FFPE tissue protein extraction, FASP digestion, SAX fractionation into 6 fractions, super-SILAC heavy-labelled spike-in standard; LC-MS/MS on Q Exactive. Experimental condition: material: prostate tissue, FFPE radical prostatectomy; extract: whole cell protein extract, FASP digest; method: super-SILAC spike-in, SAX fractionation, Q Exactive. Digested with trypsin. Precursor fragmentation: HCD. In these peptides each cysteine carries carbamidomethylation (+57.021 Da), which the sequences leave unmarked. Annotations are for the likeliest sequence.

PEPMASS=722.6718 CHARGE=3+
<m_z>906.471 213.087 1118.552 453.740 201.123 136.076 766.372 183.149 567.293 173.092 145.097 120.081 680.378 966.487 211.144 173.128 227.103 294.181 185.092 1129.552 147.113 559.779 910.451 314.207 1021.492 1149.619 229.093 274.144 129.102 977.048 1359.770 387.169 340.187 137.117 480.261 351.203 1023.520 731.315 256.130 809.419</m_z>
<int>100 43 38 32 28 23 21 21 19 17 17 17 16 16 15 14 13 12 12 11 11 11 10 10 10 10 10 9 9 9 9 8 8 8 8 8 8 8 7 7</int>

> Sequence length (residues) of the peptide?
Residue count: 20.

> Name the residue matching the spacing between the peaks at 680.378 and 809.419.
It works out to 129.041, which fits glutamate (E) (residue mass 129.043).

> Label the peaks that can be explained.
  906.471 y(7)+
  213.087 internal-PD
  1118.552 y(9)+
  453.740 y(7)++
  201.123 internal-IS
  567.293 y(4)+
  173.092 b(2)+
  145.097 a(2)+
  120.081 immonium F
  680.378 y(5)+
  173.128 internal-IS-CO
  227.103 internal-PE
  294.181 y(2)+
  185.092 internal-PD-CO
  147.113 y(1)+
  559.779 y(9)++
  1021.492 y(8)+
  229.093 internal-GGN
  129.102 y(1)-H2O+
  387.169 b(4)-H2O+
  340.187 internal-PEI
  480.261 y(3)+
  731.315 b(7)-H2O+
  256.130 b(3)-H2O+
  809.419 y(6)+

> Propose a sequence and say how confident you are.
  TATMLCAAGGNPDPEISWFK, 99%

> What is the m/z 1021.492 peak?
For m/z 1021.492, the assignment is y(8)+: the last 8 residues (DPEISWFK), charge 1+.

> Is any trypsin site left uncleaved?
Count: 0.

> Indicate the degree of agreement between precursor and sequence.
Theoretical m/z = 722.6713, thus error = +0.6 ppm.

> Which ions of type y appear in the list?
y1, y2, y3, y4, y5, y6, y7, y8 and y9.